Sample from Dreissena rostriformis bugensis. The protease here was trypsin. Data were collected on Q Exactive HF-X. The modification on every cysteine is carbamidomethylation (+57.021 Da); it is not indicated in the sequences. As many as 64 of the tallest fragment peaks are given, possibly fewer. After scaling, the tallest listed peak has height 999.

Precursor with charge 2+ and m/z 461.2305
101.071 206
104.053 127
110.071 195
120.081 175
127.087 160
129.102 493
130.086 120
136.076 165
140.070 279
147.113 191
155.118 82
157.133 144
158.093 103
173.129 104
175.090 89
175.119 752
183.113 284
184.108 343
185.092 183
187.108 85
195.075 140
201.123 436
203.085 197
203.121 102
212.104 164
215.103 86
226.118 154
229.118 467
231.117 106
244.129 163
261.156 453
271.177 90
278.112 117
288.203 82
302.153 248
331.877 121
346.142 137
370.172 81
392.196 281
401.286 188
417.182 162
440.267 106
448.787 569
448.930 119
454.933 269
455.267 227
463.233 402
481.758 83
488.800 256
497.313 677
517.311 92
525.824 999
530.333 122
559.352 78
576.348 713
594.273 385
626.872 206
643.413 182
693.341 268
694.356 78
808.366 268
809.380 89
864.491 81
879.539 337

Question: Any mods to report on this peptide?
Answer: Negative.

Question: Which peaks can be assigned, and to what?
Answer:
mz,ion
104.053,M immonium
129.102,y1-H2O+
130.086,y1-NH3+
147.113,y1+
201.123,a2+
229.118,b2+
244.129,y2-NH3+
261.156,y2+
302.153,int. VMA
346.142,int. DVM
392.196,y3+
417.182,int. DVMA
463.233,y4+
594.273,y5+
693.341,y6+
808.366,y7+

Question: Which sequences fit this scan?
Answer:
- LDVMAMNK - 99%